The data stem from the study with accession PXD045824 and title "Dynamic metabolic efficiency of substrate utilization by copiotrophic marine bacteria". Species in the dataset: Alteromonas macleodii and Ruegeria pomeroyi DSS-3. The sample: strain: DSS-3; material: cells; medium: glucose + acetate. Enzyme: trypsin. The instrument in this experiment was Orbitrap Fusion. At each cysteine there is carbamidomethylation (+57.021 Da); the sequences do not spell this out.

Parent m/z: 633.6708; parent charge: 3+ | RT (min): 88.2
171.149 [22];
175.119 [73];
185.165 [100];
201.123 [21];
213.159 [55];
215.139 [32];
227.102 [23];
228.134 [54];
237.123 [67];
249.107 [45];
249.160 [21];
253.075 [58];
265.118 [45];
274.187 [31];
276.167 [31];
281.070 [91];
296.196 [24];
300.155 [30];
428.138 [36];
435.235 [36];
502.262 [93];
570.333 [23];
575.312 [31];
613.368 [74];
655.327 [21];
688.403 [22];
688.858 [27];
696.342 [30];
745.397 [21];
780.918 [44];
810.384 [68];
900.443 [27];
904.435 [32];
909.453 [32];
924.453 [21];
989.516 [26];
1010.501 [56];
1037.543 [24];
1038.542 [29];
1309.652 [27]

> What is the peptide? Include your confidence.
VLTYIADITVNGHPETR
Posterior probability: 0.99

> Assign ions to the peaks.
ion	m/z
y1	175.119
y2	276.167
y4	502.262
y6	696.342
y7	810.384
y8	909.453
y9	1010.501
y12	1309.652
y12++	655.327
b2	213.159
b3-H2O	296.196
a2	185.165
int IAD	300.155

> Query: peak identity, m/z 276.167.
m/z 276.167: y2, the last 2 residues (TR), charge 1+.

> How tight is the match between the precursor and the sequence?
The error is +0.4 ppm relative to the theoretical m/z of 633.6705.

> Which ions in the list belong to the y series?
y1, y2, y4, y6, y7, y8, y9 and y12.

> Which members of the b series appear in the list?
b2.